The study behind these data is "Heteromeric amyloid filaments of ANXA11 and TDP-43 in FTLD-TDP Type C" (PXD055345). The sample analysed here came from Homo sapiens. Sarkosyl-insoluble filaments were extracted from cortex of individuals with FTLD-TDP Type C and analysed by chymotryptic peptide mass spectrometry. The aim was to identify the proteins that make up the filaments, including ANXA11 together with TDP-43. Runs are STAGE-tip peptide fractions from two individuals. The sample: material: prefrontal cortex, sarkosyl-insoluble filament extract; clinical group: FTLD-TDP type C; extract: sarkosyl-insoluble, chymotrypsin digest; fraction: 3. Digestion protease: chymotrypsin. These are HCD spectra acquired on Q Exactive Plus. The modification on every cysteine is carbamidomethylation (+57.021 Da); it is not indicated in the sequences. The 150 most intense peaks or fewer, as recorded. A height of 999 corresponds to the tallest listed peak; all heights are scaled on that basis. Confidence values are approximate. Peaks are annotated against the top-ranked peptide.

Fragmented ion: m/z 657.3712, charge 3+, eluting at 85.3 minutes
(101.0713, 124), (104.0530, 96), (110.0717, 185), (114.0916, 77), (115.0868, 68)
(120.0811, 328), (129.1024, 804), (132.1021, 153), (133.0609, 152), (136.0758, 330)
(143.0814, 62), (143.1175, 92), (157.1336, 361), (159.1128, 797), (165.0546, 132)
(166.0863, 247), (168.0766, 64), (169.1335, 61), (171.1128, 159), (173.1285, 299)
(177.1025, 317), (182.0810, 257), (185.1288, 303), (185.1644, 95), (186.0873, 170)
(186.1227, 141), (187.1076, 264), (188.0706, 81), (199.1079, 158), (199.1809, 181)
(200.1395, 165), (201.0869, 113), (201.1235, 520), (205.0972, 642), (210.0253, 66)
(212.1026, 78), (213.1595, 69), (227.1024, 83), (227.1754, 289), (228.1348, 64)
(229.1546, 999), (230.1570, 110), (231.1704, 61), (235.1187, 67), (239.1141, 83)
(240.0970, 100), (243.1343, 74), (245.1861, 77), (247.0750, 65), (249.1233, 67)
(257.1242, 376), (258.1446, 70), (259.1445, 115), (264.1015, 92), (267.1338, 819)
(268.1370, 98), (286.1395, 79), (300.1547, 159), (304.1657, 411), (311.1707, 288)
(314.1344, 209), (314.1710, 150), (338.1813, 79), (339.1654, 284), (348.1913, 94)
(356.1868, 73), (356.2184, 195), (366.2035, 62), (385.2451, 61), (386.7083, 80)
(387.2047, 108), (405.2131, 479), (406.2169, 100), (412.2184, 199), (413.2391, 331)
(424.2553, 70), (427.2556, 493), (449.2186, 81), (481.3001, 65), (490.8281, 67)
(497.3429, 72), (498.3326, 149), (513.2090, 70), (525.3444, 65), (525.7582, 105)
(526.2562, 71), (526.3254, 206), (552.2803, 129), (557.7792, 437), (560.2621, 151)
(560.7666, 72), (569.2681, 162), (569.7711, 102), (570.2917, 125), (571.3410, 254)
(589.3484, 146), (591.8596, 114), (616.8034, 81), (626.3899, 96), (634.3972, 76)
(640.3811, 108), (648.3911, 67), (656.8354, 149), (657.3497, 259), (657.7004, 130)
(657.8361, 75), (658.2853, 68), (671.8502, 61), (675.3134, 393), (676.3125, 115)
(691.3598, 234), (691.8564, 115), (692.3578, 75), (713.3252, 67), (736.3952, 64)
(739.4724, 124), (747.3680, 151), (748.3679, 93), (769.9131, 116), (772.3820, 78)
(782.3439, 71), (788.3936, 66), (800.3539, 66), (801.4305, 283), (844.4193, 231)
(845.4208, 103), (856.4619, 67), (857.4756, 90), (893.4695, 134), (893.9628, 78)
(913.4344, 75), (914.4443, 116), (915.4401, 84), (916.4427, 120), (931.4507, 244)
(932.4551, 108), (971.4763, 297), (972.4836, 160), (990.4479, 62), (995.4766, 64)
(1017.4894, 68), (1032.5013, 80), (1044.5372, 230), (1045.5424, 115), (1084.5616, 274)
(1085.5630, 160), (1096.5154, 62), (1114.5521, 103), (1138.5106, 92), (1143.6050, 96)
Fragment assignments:
- 675.3134: y(6)+
- 157.1336: a(2)+
- 185.1288: b(2)+
- 552.2803: y(10)++
- 739.4724: b(7)+
- 676.3125: y(6)+ isotope
- 591.8596: b(11)++
- 626.3899: b(6)+
- 104.0530: M immonium
- 264.1015: y(2)+
- 449.2186: y(4)+
- 497.3429: b(5)+
- 490.8281: b(9)++
- 788.3936: y(7)+
- 525.3444: b(10)-H2O++
- 247.0750: y(2)-NH3+
Interpretation: ALAKIEIKLSDIPEGKNM, probability 90%
PTMs: none; Theoretical neutral mass: 1969.0918 Da; Mass error: -0.0 ppm; Bonds covered: 10 of 17; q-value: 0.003; Observed mass: 1969.092 Da; Peptide ends: one end was not made by the enzyme; Residues whose order the peaks leave open: A1-L2, A3-I5, S10-D11, P13-E14, G15-K16, N17-M18